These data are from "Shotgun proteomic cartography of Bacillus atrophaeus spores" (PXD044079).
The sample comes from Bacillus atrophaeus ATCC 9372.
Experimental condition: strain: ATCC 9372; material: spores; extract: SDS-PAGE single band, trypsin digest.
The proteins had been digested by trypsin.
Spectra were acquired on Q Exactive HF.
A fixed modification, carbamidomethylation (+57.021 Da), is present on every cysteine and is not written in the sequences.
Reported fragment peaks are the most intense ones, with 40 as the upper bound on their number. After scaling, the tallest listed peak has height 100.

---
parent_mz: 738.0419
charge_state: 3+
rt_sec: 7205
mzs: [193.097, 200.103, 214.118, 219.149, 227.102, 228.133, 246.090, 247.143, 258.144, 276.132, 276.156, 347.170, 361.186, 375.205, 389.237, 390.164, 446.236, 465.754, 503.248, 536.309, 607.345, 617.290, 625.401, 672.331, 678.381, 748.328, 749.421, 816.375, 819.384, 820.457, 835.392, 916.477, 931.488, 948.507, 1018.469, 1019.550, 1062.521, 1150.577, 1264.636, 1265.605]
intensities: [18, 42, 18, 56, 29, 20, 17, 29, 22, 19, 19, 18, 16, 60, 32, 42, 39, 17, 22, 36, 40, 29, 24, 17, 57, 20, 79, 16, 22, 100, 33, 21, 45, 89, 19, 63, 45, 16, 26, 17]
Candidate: VFQAPEYLNMAQAAAAFIEK (confidence 99%)
PTMs: none; Molecular formula: C102H154N24O29S; Monoisotopic mass: 2211.1034 Da; Error: +0.2 ppm; Matched intensity: 90%; Source protein: Spermatogenesis-associated protein 20-like TRX domain-containing protein (BATR1942_18470, A0ABM5M3A2); Location: 434-453; Precursor neutral mass: 2211.104 Da; Order not shown by the fragments: V1-F2, P5-E6, E19-K20
Labelled peaks: 200.103 int. QA, 214.118 int. AAA, 219.149 a2, 227.102 int. PE, 228.133 int. LN, 246.090 int. NM, 247.143 b2, 258.144 y2-H2O, 276.132 int. FQ, 276.156 y2, 347.170 int. FQA, 361.186 int. AAAF, 375.205 b3, 389.237 y3, 390.164 int. PEY, 446.236 b4, 465.754 y9-H2O++, 503.248 int. PEYL, 536.309 y4, 607.345 y5, 617.290 int. PEYLN, 672.331 b6, 678.381 y6, 748.328 int. PEYLNM, 749.421 y7, 820.457 y8, 835.392 b7, 931.488 y9-NH3, 948.507 y9, 1019.550 y10, 1062.521 b9, 1150.577 y11, 1264.636 y12